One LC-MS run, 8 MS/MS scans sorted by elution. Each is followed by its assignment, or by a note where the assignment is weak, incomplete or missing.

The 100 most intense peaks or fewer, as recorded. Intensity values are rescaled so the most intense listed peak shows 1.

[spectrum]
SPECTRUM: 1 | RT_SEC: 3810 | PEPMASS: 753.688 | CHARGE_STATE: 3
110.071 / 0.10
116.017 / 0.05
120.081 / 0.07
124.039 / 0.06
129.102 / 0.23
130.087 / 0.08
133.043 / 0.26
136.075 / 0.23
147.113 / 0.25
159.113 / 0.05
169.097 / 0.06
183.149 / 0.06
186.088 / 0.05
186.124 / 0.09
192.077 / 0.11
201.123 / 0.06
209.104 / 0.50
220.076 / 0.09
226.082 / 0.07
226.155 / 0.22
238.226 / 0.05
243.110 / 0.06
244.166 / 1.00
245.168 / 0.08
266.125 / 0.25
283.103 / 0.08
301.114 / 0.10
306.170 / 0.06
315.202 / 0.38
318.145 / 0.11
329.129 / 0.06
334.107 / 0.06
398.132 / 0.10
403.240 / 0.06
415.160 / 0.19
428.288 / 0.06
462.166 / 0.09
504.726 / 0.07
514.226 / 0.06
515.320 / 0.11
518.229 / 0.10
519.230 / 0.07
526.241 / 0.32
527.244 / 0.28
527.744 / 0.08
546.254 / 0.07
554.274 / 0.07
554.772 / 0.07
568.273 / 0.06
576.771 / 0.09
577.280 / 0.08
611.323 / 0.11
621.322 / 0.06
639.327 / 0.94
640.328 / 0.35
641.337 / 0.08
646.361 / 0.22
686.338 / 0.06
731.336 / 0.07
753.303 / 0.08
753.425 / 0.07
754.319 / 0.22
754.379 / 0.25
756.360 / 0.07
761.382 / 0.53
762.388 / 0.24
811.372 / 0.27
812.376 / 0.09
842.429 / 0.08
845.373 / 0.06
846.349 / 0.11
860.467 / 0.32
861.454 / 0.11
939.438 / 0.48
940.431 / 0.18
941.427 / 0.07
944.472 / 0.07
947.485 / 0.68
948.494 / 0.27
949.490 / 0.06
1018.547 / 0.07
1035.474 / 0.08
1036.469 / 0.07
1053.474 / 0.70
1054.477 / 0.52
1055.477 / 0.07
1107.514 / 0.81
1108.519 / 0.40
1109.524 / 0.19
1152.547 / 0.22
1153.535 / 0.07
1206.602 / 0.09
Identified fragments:
m/z 244.166: y2
m/z 639.327: b6
m/z 1107.514: y10
m/z 1053.474: b10
m/z 947.485: y9
m/z 761.382: y7
m/z 1054.477: b10 iso1
m/z 209.104: b2
m/z 939.438: b9
m/z 1108.519: y10 iso1
m/z 315.202: y3
m/z 640.328: b6 iso1
m/z 860.467: y8
m/z 526.241: b5
m/z 811.372: b8
m/z 948.494: y9 iso1
m/z 133.043: immonium C(cam)
m/z 266.125: b3
m/z 147.113: y1
m/z 762.388: y7 iso1
m/z 136.075: immonium Y
m/z 129.102: y1-H2O
m/z 226.155: y2-H2O
m/z 646.361: y6
m/z 1152.547: b11
m/z 415.160: int N[Deamidated]GQN
m/z 1109.524: y10 iso2
m/z 515.320: y5
m/z 318.145: int GPY
m/z 301.114: int N[Deamidated]GQ
m/z 518.229: b10-H2O^2
m/z 110.071: immonium H
m/z 576.771: b11^2
m/z 1206.602: y11
m/z 462.166: int C[Carbamidomethyl]SVD
m/z 812.376: b8 iso1
m/z 245.168: y2 iso1
m/z 641.337: b6 iso2
m/z 130.087: y1-NH3
m/z 1035.474: b10-H2O
m/z 546.254: int PYIN[Deamidated]G
m/z 1055.477: b10 iso2
m/z 1036.469: b10-H2O iso1
m/z 243.110: int QN
m/z 334.107: int DMS
m/z 428.288: y4
m/z 949.490: y9 iso2
m/z 621.322: b6-H2O
m/z 169.097: int AP
m/z 201.123: int SL
m/z 186.088: int GQ
ID: AHGPYIN[Deamidated]GQNVC[Carbamidomethyl]SVDMSLAPK [fairly confident]
Modifications: deamidation on N7 and carbamidomethylation on C12
Calculated mass: 2258.0460 Da
Cleavages seen: 17 of 20

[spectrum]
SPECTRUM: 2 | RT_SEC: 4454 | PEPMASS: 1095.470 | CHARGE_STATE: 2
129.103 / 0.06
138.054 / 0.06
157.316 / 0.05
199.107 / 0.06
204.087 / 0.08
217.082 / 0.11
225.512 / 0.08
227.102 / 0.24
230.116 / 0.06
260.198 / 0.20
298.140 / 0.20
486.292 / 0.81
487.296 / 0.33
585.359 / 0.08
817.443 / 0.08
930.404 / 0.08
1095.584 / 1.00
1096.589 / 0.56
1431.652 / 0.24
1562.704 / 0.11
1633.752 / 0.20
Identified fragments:
m/z 486.292: y4
m/z 487.296: y4 iso1
m/z 227.102: int PE
m/z 260.198: y2
m/z 298.140: int PEA
m/z 217.082: b2
m/z 585.359: y5
m/z 129.103: y1-H2O
m/z 199.107: int PE-CO
ID: SEN[Deamidated]PEAMEEDVEDEVPEIK [tentative]; SENPEAMEEDVEDEVPEIK as its M+1 isotope [doubtful]
Either deamidation, or the instrument picked a heavier isotope.

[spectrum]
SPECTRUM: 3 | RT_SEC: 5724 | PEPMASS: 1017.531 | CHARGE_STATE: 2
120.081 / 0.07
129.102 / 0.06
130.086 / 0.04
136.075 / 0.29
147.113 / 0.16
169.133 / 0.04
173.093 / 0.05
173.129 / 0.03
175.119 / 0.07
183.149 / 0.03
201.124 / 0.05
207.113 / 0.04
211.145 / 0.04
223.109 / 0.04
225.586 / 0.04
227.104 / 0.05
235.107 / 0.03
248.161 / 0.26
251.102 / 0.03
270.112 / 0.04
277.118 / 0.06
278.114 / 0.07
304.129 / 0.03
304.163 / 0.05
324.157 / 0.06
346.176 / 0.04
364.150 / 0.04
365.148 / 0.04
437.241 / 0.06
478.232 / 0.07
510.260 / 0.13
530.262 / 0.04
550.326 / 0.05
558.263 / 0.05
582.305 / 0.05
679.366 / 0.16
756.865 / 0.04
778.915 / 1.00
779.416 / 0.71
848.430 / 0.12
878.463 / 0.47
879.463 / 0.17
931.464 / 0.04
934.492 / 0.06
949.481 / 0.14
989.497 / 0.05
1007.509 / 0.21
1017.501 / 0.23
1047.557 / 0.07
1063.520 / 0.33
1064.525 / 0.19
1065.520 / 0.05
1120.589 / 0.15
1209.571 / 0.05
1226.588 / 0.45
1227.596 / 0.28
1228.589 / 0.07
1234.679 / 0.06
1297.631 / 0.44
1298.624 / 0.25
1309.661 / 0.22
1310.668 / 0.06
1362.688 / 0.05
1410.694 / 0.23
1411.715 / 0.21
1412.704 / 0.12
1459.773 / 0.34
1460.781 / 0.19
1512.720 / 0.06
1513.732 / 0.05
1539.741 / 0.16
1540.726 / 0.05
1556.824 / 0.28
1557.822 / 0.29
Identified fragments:
m/z 778.915: y14^2
m/z 779.416: y14^2 iso1
m/z 878.463: y8
m/z 1459.773: y13
m/z 136.075: immonium Y
m/z 1557.822: y14 iso1
m/z 1556.824: y14
m/z 248.161: y2
m/z 1411.715: b13
m/z 1007.509: y9
m/z 1460.781: y13 iso1
m/z 879.463: y8 iso1
m/z 679.366: int PPELLE
m/z 147.113: y1
m/z 1120.589: y10
m/z 510.260: y4
m/z 120.081: immonium F
m/z 278.114: int YN
m/z 478.232: b4
m/z 324.157: int PPE
m/z 437.241: int PPEL
m/z 129.102: y1-H2O
m/z 550.326: int PPELL
m/z 201.124: b2
m/z 558.263: b5-NH3
m/z 989.497: y9-H2O
m/z 227.104: int PE
m/z 346.176: b3-H2O
m/z 130.086: y1-NH3
m/z 364.150: int FDT
m/z 365.148: int SYN
m/z 223.109: int SY-CO
m/z 173.129: a2
m/z 251.102: int SY
ID: LSYNPPELLEPSAIFDTK [fairly confident]
Modifications: none
Calculated mass: 2033.0357 Da
Cleavages seen: 10 of 17

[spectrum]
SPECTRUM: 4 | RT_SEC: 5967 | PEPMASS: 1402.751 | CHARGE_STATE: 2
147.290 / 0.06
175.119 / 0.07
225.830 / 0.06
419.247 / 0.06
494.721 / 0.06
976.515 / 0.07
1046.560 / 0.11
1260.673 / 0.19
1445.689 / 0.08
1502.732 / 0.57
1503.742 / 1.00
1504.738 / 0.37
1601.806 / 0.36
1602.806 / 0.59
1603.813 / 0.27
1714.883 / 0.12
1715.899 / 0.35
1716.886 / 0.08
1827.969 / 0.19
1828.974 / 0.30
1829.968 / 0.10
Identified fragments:
m/z 1503.742: y14 iso1
m/z 1602.806: y15 iso1
m/z 1502.732: y14
m/z 1504.738: y14 iso2
m/z 1601.806: y15
m/z 1715.899: y16 iso1
m/z 1828.974: y17 iso1
m/z 1603.813: y15 iso2
m/z 1827.969: y17
m/z 1714.883: y16
m/z 1046.560: y9
m/z 1829.968: y17 iso2
m/z 1445.689: y13
m/z 175.119: y1
m/z 419.247: y3
ID: LLDTYQQILIVGADNVGSNQLQMIR as its M+2 isotope [fairly confident]
Modifications: none
Calculated mass: 2801.4746 Da
Cleavages seen: 8 of 24

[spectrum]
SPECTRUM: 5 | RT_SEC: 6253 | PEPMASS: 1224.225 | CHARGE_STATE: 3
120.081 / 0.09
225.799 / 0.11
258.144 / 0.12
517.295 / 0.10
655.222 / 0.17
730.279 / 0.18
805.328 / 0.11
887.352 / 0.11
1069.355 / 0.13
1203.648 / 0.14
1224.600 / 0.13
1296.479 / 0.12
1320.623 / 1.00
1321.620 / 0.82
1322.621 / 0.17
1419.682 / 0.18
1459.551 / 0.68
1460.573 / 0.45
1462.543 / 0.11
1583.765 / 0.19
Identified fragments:
m/z 1320.623: y11
m/z 1321.620: y11 iso1
m/z 1459.551: b12
m/z 1419.682: y12
m/z 730.279: b12^2
m/z 655.222: b5
m/z 1322.621: y11 iso2
m/z 1069.355: b9
m/z 1296.479: b11
m/z 258.144: y2-NH3
m/z 887.352: b15-NH3^2
m/z 517.295: y4
m/z 120.081: immonium F
ID: HNC[Carbamidomethyl]ENPSDDINYPSFIALYVPNGDYAWLEQK as its M+1 isotope [tentative]

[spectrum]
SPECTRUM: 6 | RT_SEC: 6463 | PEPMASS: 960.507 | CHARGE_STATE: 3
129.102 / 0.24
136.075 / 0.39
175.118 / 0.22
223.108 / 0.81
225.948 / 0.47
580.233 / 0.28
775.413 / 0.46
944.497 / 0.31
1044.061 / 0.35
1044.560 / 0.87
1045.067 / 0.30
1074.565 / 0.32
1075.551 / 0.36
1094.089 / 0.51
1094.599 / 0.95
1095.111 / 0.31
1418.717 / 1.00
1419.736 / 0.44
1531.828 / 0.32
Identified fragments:
m/z 1418.717: y13
m/z 1094.599: y20^2 iso1
m/z 1044.560: y19^2
m/z 223.108: a2
m/z 1094.089: y20^2
m/z 775.413: y7
m/z 136.075: immonium Y
m/z 1531.828: y14
m/z 1074.565: y10
m/z 944.497: y17^2
m/z 1045.067: y19^2 iso1
m/z 580.233: b5
m/z 175.118: y1
ID: SYEEAIVSLQN[Deamidated]LISEKGELGPFVAER [tentative]; SYEEAIVSLQ[Deamidated]NLISEKGELGPFVAER [doubtful]

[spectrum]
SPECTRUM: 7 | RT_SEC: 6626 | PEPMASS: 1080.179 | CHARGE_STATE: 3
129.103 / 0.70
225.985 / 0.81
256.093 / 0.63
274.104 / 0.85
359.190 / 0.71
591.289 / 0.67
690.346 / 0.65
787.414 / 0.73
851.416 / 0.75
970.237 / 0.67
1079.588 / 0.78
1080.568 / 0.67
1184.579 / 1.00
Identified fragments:
m/z 1184.579: y10
m/z 274.104: b3
m/z 851.416: y7
m/z 787.414: y7-CH4SO
m/z 129.103: y1-H2O
m/z 690.346: b7
m/z 256.093: b3-H2O
ID: DTGLFGVYAEAKPDC[Carbamidomethyl]LSDLAYVIM[Oxidation]NGIC[Carbamidomethyl]K as its M+2 isotope [tentative]

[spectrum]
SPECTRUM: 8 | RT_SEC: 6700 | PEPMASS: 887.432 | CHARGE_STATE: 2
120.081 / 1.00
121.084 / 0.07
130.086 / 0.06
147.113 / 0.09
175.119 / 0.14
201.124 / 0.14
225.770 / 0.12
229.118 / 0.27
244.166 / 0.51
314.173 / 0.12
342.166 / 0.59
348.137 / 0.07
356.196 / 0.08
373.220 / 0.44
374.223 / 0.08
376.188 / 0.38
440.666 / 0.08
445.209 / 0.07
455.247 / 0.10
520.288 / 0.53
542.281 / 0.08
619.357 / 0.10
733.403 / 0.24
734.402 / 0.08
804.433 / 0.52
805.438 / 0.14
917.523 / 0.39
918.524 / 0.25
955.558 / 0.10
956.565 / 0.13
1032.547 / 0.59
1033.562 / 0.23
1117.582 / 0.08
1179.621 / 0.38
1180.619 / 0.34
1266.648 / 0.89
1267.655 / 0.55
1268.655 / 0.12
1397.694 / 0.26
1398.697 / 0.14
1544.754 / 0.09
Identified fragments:
m/z 120.081: immonium F
m/z 1266.648: y11
m/z 1032.547: y9
m/z 1267.655: y11 iso1
m/z 520.288: y4
m/z 804.433: y7
m/z 373.220: y3
m/z 917.523: y8
m/z 1179.621: y10
m/z 376.188: b3
m/z 1180.619: y10 iso1
m/z 229.118: b2
m/z 1397.694: y12
m/z 918.524: y8 iso1
m/z 733.403: y6
m/z 201.124: a2
m/z 175.119: y1
m/z 805.438: y7 iso1
m/z 1398.697: y12 iso1
m/z 1268.655: y11 iso2
m/z 619.357: y5
m/z 1544.754: y13
m/z 356.196: y3-NH3
m/z 734.402: y6 iso1
m/z 374.223: y3 iso1
m/z 121.084: immonium F iso1
ID: IDFMSFDLANVFPTR as its M+1 isotope [fairly confident]
Modifications: none
Calculated mass: 1771.8603 Da
Cleavages seen: 12 of 14

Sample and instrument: Sample source (organism): Solanum lycopersicum. Sample conditions: strain: Micro-Tom; material: stamens from 10 mm floral buds. The protease used was trypsin. The peptides were measured on Q Exactive.